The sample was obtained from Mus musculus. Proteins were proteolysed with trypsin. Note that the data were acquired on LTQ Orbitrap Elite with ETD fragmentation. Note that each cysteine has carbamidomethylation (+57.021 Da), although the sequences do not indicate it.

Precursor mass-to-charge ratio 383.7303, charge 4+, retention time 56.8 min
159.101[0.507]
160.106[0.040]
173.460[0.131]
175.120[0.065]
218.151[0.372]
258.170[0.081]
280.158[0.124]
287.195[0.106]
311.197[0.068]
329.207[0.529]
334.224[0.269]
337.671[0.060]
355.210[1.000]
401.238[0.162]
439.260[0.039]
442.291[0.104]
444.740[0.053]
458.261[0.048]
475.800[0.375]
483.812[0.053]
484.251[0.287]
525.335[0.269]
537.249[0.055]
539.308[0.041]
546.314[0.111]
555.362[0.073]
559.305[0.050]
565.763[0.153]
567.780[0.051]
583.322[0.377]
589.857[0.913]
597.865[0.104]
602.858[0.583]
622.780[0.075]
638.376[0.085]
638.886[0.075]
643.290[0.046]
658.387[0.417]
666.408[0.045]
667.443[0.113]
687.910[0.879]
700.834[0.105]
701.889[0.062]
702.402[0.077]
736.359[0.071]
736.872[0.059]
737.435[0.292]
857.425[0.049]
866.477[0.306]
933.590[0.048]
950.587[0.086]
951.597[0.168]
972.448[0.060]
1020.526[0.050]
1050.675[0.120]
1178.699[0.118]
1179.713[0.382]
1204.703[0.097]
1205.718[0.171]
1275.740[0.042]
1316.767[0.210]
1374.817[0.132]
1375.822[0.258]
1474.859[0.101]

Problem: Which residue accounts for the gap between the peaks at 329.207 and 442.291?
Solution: The match is leucine or isoleucine (L/I): gap 113.084, residue mass 113.084.

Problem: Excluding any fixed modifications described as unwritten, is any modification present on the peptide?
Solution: No modification to report.

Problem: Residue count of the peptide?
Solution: 14 residues in total.

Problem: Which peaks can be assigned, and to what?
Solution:
175.120: y1 +R
555.362: y5
159.101: z1 +R
258.170: z2 +V
329.207: z3 +A
442.291: z4 +I
667.443: z6 +KP
334.224: z6(2+)
950.587: z9 +SPV
475.800: z9(2+)
525.335: z10(2+) +V
1178.699: z11 +E
589.857: z11(2+)
658.387: z12(2+) +H
439.260: z12(3+)
218.151: c2 +IS
355.210: c3 +H
484.251: c4 +E
583.322: c5 +V
866.477: c8 +SPV
546.314: c10(2+) +KP
1204.703: c11 +I
602.858: c11(2+)
1275.740: c12 +A
638.376: c12(2+)
1374.817: c13 +V
687.910: c13(2+)
951.597: z9+H
1050.675: z10+H
1179.713: z11+H
1316.767: z12+H
160.106: z1+i

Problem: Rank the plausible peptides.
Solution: ISHEVSPVKPIAVR
Est. probability: 99%

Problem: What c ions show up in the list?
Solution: c2, c3, c4, c5, c8, c10, c11, c12 and c13.

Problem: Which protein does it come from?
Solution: DISP complex protein LRCH3 (Lrch3, Q8BVU0), residues 414 to 427.

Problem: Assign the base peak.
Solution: m/z 355.210, ion c3, the first 3 residues (ISH), charge 1+.